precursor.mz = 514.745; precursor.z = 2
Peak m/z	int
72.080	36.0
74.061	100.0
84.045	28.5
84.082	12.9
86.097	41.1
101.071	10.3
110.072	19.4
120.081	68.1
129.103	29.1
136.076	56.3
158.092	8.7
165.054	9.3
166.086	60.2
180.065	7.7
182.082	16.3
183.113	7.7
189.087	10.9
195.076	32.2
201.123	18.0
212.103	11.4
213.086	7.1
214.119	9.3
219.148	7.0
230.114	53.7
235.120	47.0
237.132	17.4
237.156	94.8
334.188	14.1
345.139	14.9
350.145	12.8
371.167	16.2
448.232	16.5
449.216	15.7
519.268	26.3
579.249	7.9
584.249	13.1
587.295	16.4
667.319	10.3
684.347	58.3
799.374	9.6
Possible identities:
- TQDPHVNAF, 0.99
PTMs: none
Chemical formula: C45H65N13O15
Calculated monoisotopic mass: 1027.4723 Da
Bond coverage: 5 of 8
Protein: Dedicator of cytokinesis protein 10 (DOCK10, Q96BY6)
Protein positions: 855-863
Residues the ladder does not order: T1-Q2, V6-A8
Fragment assignments: 72.080 imm. V, 74.061 a1, 84.045 imm. Q-NH3, 101.071 imm. Q, 110.072 imm. H, 120.081 imm. F, 166.086 y1, 212.103 b2-H2O, 213.086 b2-NH3, 214.119 internal-VN, 230.114 b2, 235.120 internal-PH, 237.132 internal-HV, 334.188 internal-PHV, 345.139 b3, 350.145 internal-DPH, 448.232 internal-PHVN, 449.216 internal-DPHV, 519.268 internal-PHVNA, 579.249 b5, 587.295 y5, 667.319 y6-NH3, 684.347 y6, 799.374 y7

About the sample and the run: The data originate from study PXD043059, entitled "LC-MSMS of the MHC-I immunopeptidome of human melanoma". Sample: Homo sapiens. Sample conditions: extract: MHC class I immunoprecipitated peptides. The peptides went into the measurement without being digested by a protease. MS instrument: orbitrap.